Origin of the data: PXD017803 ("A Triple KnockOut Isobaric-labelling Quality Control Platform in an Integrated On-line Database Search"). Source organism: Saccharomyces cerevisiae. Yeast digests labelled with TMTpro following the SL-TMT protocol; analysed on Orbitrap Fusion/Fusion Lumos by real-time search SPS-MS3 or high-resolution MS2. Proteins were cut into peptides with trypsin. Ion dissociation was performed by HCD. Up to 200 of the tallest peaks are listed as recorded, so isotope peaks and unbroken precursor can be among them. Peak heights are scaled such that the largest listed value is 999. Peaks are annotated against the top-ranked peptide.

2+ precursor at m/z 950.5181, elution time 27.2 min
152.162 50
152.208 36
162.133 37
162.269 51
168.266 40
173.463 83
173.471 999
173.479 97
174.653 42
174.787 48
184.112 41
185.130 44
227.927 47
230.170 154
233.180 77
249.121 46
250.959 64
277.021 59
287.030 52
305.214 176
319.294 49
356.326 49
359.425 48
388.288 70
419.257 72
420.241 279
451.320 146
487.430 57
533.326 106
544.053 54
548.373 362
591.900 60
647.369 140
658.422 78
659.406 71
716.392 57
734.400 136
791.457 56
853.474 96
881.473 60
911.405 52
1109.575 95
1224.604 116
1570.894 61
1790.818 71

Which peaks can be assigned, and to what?
305.214  tag ion
420.241  b1
451.320  y1
533.326  b2
548.373  y2
647.369  b3
658.422  y3-18
659.406  y3-17
716.392  b4-18
734.400  b4
791.457  y4
853.474  a5
881.473  b5
1109.575  b7
1224.604  b8

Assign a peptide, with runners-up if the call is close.
(+304.21)-DLNSFLDDQPK(+304.21) [very high]